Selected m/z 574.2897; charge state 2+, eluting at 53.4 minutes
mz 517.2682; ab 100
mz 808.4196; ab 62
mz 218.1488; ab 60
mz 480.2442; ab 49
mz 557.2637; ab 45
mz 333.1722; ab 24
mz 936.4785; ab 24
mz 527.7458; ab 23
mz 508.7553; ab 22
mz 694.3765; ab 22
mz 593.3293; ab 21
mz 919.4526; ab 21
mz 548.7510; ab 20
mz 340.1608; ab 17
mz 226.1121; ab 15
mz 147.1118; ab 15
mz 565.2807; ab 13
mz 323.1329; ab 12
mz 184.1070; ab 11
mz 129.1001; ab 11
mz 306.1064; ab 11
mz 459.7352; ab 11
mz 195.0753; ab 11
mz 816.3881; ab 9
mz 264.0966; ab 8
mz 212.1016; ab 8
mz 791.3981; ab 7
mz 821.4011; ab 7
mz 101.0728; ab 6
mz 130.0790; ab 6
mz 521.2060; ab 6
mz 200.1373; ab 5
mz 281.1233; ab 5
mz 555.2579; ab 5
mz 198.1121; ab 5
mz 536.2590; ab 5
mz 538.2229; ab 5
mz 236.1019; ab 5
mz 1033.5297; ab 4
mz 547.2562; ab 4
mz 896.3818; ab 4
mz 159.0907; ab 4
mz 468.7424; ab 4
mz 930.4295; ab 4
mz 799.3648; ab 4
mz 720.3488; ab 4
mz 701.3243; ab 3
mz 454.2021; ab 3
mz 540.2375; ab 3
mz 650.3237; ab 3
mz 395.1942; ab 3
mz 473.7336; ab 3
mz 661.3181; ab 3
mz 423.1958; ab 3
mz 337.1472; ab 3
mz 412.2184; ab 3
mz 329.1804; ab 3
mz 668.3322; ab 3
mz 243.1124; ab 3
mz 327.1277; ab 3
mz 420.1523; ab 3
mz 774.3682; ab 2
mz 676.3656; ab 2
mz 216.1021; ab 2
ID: NPQNTIFDAK (0.99)
Intensity explained: 69%
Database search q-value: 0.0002
Protein: Heat shock protein 70 (POCTA_138.1.T0650195, A0A8S1VJ43)
Residues: 62-71
Order taken from the database: none
Matched peaks:
mz 517.2682; ab 100; ann y9 2+
mz 808.4196; ab 62; ann y7
mz 218.1488; ab 60; ann y2
mz 480.2442; ab 49; ann y4
mz 557.2637; ab 45; ann unknown
mz 333.1722; ab 24; ann y3
mz 936.4785; ab 24; ann y8
mz 527.7458; ab 23; ann unknown
mz 508.7553; ab 22; ann y9-NH3 2+
mz 694.3765; ab 22; ann y6
mz 593.3293; ab 21; ann y5
mz 919.4526; ab 21; ann y8-NH3
mz 548.7510; ab 20; ann unknown
mz 340.1608; ab 17; ann b3
mz 226.1121; ab 15; ann unknown
mz 147.1118; ab 15; ann y1
mz 565.2807; ab 13; ann prec-H2O 2+
mz 323.1329; ab 12; ann b3-NH3
mz 184.1070; ab 11; ann a2
mz 129.1001; ab 11; ann unknown
mz 306.1064; ab 11; ann unknown
mz 459.7352; ab 11; ann y8-H2O 2+
mz 195.0753; ab 11; ann b2-NH3
mz 816.3881; ab 9; ann unknown
mz 264.0966; ab 8; ann unknown
mz 212.1016; ab 8; ann b2
mz 791.3981; ab 7; ann y7-NH3
mz 821.4011; ab 7; ann unknown
mz 101.0728; ab 6; ann unknown
mz 130.0790; ab 6; ann unknown
mz 521.2060; ab 6; ann unknown
mz 200.1373; ab 5; ann y2-H2O
mz 281.1233; ab 5; ann unknown
mz 555.2579; ab 5; ann b5
mz 198.1121; ab 5; ann unknown
mz 536.2590; ab 5; ann unknown
mz 538.2229; ab 5; ann b5-NH3
mz 236.1019; ab 5; ann unknown
mz 1033.5297; ab 4; ann y9
mz 547.2562; ab 4; ann unknown
mz 896.3818; ab 4; ann unknown
mz 159.0907; ab 4; ann unknown
mz 468.7424; ab 4; ann y8 2+
mz 930.4295; ab 4; ann b8
mz 799.3648; ab 4; ann unknown
mz 720.3488; ab 4; ann unknown
mz 701.3243; ab 3; ann unknown
mz 454.2021; ab 3; ann b4
mz 540.2375; ab 3; ann unknown
mz 650.3237; ab 3; ann b6-H2O
mz 395.1942; ab 3; ann unknown
mz 473.7336; ab 3; ann unknown
mz 661.3181; ab 3; ann unknown
mz 423.1958; ab 3; ann unknown
mz 337.1472; ab 3; ann unknown
mz 412.2184; ab 3; ann unknown
mz 329.1804; ab 3; ann internal-NTI
mz 668.3322; ab 3; ann b6
mz 243.1124; ab 3; ann unknown
mz 327.1277; ab 3; ann unknown
mz 420.1523; ab 3; ann unknown
mz 774.3682; ab 2; ann unknown
mz 676.3656; ab 2; ann y6-H2O
mz 216.1021; ab 2; ann unknown

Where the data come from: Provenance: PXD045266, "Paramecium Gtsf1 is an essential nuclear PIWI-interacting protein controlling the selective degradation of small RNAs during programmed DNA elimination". The sample is from Paramecium triaurelia. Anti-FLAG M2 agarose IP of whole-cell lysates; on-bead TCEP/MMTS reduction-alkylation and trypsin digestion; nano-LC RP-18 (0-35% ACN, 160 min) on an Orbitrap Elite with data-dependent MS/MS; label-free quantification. Sample details: strain: 51; material: whole cells; time: about 1.5 h before onset of autogamy; extract: anti-FLAG immunoprecipitation. Enzymatic digestion was performed using trypsin. The instrument was LTQ Orbitrap Elite.